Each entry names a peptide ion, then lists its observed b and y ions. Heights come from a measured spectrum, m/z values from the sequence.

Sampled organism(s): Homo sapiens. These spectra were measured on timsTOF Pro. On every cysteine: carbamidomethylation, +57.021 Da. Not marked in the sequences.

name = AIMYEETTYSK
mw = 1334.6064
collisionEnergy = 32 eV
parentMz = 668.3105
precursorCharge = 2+
#m/z rel_int Annotation
1151.493 44 y9
1020.452 65 y8
857.389 15 y7
728.346 52 y6
599.304 34 y5
498.256 74 y4
397.208 21 y3
316.169 100 b3
234.145 64 y2
//

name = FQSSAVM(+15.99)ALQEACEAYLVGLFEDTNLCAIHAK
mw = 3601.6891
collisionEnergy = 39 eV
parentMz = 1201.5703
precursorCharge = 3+
#m/z rel_int Annotation
1208.562 30 b11
1198.075 16 y21++
1027.535 6 y9
1018.020 29 y18++
982.501 57 y17++
951.460 37 b9
838.376 24 b8
794.893 100 y14++
767.339 5 b7
709.840 28 y12++
699.361 35 y6
636.306 6 y11++
620.304 64 b6
521.235 12 b5
355.209 83 y3
350.184 5 y6++
276.134 52 b2
//

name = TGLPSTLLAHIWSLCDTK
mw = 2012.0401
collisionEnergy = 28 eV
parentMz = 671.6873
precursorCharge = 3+
#m/z rel_int Annotation
1230.594 18 y10
1159.556 42 y9
956.503 39 y17++
909.413 33 y7
871.451 100 y15++
822.924 22 y14++
779.408 48 y13++
728.884 55 y12++
672.342 46 y11++
523.218 22 y4
363.187 21 y3
272.160 55 b3
248.160 27 y2
//

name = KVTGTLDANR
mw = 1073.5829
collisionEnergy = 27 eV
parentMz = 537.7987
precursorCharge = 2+
#m/z rel_int Annotation
946.495 100 y9
900.479 65 b9
847.427 53 y8
786.436 24 b8
746.379 34 y7
715.398 16 b7
689.358 36 y6
600.372 34 b6
588.310 26 y5
475.226 20 y4
360.199 81 y3
228.171 25 b2
//

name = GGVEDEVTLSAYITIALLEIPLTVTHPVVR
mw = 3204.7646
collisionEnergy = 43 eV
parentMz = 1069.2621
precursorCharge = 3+
#m/z rel_int Annotation
1118.668 23 y10
787.347 69 b8
708.415 61 y6
607.367 50 y5
470.309 45 y4
373.256 100 y3
343.161 29 b4
214.119 58 b3
//

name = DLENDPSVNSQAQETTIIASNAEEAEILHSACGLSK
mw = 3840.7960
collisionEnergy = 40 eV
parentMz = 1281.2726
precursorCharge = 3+
#m/z rel_int Annotation
1414.699 6 y13
870.384 100 b8
587.231 37 b5
472.204 57 b4
//

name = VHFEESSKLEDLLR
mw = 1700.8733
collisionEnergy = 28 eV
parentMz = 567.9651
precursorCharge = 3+
#m/z rel_int Annotation
1318.685 23 y11
1189.642 12 y10
1060.600 19 y9
973.568 9 y8
886.536 9 y7
816.352 55 b7
801.910 95 y13++
764.388 30 b13++
758.441 86 y6
733.380 100 y12++
729.320 21 b6
659.846 66 y11++
651.304 29 b11++
645.357 98 y5
642.288 7 b5
595.325 36 y10++
593.791 26 b10++
530.803 25 y9++
529.269 49 b9++
516.314 61 y4
513.246 25 b4
487.287 41 y8++
443.771 73 y7++
401.287 33 y3
384.203 24 b3
288.203 48 y2
237.135 46 b2
//

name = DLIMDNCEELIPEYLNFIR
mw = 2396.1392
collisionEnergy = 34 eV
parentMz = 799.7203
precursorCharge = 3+
#m/z rel_int Annotation
1346.597 23 b11
1233.513 100 b10
1120.429 41 b9
1051.557 80 y8
954.504 72 y7
825.462 75 y6
662.398 41 y5
582.824 63 y9++
549.314 28 y4
526.282 57 y8++
//

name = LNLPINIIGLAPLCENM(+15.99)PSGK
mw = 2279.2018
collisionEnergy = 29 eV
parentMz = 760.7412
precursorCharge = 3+
#m/z rel_int Annotation
1219.545 43 y11
1148.507 50 y10
1132.709 61 b11
1061.672 81 b10
1051.455 21 y9
1027.045 67 y19++
970.503 76 y18++
948.588 40 b9
938.371 43 y8
891.566 56 b8
778.482 85 b7
778.340 73 y7
695.329 61 y13++
665.398 81 b6
610.276 73 y11++
574.757 92 y10++
551.355 61 b5
535.254 72 y5
469.689 100 y8++
438.271 59 b4
388.219 87 y4
228.134 49 b2
//